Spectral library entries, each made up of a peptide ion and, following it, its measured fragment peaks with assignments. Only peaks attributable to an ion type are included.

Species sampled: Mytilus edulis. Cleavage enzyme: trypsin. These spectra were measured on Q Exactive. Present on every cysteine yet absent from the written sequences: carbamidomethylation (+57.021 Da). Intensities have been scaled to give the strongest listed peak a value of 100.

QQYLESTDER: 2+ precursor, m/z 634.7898
101.071 / 14 = a1; 102.055 / 6 = E immonium; 112.087 / 4 = R-NH3 immonium;
136.075 / 100 = Y immonium; 157.107 / 4 = y1-H2O; 158.093 / 26 = y1-NH3;
175.118 / 83 = y1; 239.113 / 34 = b2-H2O; 240.097 / 31 = b2-NH3;
243.132 / 4 = internal LE; 257.123 / 4 = b2; 287.134 / 9 = y2-NH3;
304.160 / 88 = y2; 402.174 / 16 = b3-H2O; 403.160 / 40 = b3-NH3;
419.188 / 4 = y3; 607.267 / 61 = y5; 625.785 / 23 = precursor-H2O²⁺;
718.295 / 18 = y6-H2O; 736.308 / 68 = y6; 849.391 / 50 = y7;
947.405 / 11 = b8-H2O; 1012.456 / 65 = y8; 1123.487 / 5 = y9-NH3
Reliability: 99%